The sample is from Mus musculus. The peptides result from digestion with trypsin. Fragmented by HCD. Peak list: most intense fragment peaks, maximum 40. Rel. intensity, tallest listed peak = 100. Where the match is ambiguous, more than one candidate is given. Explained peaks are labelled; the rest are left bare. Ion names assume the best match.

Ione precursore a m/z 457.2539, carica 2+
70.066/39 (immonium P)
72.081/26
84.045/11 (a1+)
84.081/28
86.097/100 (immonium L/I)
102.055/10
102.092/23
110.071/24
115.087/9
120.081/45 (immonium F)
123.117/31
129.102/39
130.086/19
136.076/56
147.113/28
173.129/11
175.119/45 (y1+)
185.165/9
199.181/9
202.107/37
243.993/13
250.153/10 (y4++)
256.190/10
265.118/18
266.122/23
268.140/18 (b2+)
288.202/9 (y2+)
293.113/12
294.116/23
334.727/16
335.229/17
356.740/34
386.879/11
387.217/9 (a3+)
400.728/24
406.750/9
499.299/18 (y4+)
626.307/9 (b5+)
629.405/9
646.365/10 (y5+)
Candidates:
#1 [-17.0265]-QRFPNIR | 98%
Modified residues: cyclisation to pyroglutamate on the N-terminus; Formula: C41H64N14O10; Share of listed intensity explained: 36%; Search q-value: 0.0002; Precursor neutral mass: 912.493 Da; Order taken from the database: Q1-R2, P4-N5